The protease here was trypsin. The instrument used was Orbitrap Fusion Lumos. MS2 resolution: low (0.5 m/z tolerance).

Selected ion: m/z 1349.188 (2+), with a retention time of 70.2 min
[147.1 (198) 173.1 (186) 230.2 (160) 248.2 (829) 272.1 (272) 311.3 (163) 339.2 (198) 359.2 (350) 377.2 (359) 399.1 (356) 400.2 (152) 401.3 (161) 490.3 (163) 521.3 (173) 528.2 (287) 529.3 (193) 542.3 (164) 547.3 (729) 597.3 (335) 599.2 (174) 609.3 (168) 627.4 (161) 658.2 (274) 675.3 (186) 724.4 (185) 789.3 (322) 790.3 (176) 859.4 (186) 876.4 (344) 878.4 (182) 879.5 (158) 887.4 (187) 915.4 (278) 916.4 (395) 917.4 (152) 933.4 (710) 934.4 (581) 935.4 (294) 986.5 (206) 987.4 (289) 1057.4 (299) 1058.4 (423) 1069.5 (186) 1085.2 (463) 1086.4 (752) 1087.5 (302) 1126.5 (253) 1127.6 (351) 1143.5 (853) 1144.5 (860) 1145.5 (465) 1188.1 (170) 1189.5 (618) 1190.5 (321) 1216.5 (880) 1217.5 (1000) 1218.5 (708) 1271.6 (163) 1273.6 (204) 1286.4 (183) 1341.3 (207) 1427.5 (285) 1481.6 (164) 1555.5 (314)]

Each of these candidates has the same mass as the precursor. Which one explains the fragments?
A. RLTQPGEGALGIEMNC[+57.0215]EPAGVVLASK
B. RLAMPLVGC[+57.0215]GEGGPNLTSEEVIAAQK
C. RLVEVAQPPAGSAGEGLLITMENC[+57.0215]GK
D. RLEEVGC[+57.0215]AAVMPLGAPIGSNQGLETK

The answer is RLEEVGC[+57.0215]AAVMPLGAPIGSNQGLETK, option D. Matched b and y ions by option: 2 for A, 3 for B, 4 for C and 19 for D.

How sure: 99%
Fragment annotation: 1216.5 (b11) | 1143.5 (y11) | 248.2 (y2) | 547.3 (y5) | 933.4 (y9) | 377.2 (y3) | 399.1 (b3) | 876.4 (y8) | 789.3 (y7) | 1057.4 (a10) | 528.2 (b4) | 915.4 (b8) | 658.2 (y6-NH3) | 1126.5 (y11-NH3) | 986.5 (b9) | 147.1 (y1) | 887.4 (a8) | 859.4 (y8-NH3) | 675.3 (y6) | 790.3 (y7 iso1) | 599.2 (a5) | 609.3 (b5-H2O) | 1481.6 (y15) | 1271.6 (y13) | 490.3 (y4) | 627.4 (b5) | 230.2 (y2-H2O)